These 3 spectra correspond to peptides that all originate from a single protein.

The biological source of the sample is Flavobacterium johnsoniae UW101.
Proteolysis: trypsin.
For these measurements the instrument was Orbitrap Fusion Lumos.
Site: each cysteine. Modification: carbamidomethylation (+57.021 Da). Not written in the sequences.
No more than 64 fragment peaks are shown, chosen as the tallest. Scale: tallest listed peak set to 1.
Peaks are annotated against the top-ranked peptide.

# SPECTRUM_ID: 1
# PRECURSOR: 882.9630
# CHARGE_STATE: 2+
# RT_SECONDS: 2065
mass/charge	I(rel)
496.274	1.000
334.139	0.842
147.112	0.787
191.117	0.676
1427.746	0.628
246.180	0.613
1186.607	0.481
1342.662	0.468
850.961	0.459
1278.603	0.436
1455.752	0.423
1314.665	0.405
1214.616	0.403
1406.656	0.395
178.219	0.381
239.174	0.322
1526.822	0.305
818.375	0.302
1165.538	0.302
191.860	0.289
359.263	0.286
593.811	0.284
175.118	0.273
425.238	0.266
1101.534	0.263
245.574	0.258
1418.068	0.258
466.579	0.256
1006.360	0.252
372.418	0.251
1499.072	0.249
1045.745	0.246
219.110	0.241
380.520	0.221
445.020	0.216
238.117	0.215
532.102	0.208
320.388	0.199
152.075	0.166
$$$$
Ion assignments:
mz,ion
147.11,y1
191.12,a2
219.11,b2
246.18,y2
334.14,b3
359.26,y3
818.38,b7
850.96,precursor-CH4SO++
1165.54,b10
1214.62,b11-CH4SO
1278.60,b11
1342.66,b12-CH4SO
1406.66,b12
1455.75,b13-CH4SO
Sequences that fit:
* FADVDNRLM(+15.99)SLQLVK (0.99)

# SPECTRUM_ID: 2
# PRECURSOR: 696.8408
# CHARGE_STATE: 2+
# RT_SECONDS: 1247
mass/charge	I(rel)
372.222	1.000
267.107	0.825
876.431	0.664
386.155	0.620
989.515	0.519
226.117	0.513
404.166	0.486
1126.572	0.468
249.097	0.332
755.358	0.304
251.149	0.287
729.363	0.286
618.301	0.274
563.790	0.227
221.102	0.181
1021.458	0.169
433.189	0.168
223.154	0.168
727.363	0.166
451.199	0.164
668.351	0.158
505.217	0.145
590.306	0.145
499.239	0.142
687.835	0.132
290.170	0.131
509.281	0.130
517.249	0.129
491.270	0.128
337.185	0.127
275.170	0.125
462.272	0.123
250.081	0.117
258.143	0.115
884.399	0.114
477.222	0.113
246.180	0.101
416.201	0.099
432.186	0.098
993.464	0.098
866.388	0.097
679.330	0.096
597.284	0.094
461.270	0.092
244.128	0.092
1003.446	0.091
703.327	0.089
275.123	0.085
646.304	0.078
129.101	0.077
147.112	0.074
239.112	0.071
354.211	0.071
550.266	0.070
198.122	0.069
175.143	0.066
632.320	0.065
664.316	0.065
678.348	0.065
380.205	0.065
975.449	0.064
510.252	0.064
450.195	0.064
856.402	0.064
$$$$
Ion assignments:
mz,ion
129.10,y1-H2O
147.11,y1
198.12,internal PQ-CO
223.15,internal HL-CO
226.12,internal PQ
239.11,a2
249.10,b2-H2O
251.15,internal HL
258.14,y2-NH3
267.11,b2
275.12,internal HH
275.17,y2
354.21,y3-H2O
372.22,y3
386.16,b3-H2O
404.17,b3
491.27,y4-H2O
499.24,b4-H2O
505.22,internal FGYH
509.28,y4
517.25,b4
563.79,y9++
632.32,y10++
646.30,b5-H2O
664.32,b5
687.84,precursor-H2O++
703.33,b6-H2O
729.36,y6
856.40,a7
866.39,b7-H2O
876.43,y7
884.40,b7
989.52,y8
993.46,a8
1003.45,b8-H2O
1021.46,b8
1126.57,y9
Sequences that fit:
* EHHLFGYHPQK (0.99)

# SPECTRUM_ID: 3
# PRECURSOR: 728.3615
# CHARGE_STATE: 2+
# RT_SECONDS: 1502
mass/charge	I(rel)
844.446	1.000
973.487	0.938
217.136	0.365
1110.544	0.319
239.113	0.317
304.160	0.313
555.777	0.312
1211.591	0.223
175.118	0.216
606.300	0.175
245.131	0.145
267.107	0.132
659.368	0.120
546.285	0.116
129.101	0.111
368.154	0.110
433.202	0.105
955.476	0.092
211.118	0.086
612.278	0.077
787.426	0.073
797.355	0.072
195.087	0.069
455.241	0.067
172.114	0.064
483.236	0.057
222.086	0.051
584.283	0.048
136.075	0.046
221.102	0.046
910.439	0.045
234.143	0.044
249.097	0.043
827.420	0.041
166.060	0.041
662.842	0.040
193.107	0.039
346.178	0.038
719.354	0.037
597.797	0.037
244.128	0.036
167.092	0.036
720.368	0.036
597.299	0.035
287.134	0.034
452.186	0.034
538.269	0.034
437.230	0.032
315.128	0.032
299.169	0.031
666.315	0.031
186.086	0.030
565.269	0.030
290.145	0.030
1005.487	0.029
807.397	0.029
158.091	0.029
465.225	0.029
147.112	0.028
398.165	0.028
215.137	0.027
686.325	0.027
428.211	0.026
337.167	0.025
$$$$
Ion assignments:
mz,ion
158.09,y1-NH3
175.12,y1
186.09,internal GQ
211.12,internal TH-CO
215.14,internal LT
217.14,a2
221.10,internal TH-H2O
239.11,internal TH
245.13,b2
249.10,internal HE-H2O
267.11,internal HE
287.13,y2-NH3
299.17,internal GQI
304.16,y2
315.13,internal EGQ
346.18,b3
368.15,internal THE
428.21,internal EGQI
433.20,y3
452.19,internal HEGQ
455.24,a4
465.23,b4-H2O
483.24,b4
546.29,y4
555.78,y9++
584.28,a5
597.30,y10-H2O++
597.80,y10-H2O++ iso1
606.30,y10++
612.28,b5
659.37,y5
662.84,y11++
719.35,precursor-H2O++
787.43,y6
797.36,b7
827.42,y7-NH3
844.45,y7
910.44,b8
955.48,y8-H2O
973.49,y8
1110.54,y9
1211.59,y10
Sequences that fit:
* MLTHEGQIIEER (0.99)

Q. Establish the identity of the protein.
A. Nicotinate-nucleotide adenylyltransferase (Fjoh_2441, A5FH54).

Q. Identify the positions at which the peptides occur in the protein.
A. MLTHEGQIIEER (92-103), FADVDNRLMSLQLVK (215-229), EHHLFGYHPQK (470-480).

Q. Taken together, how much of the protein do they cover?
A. 38 of 486 residues (8%).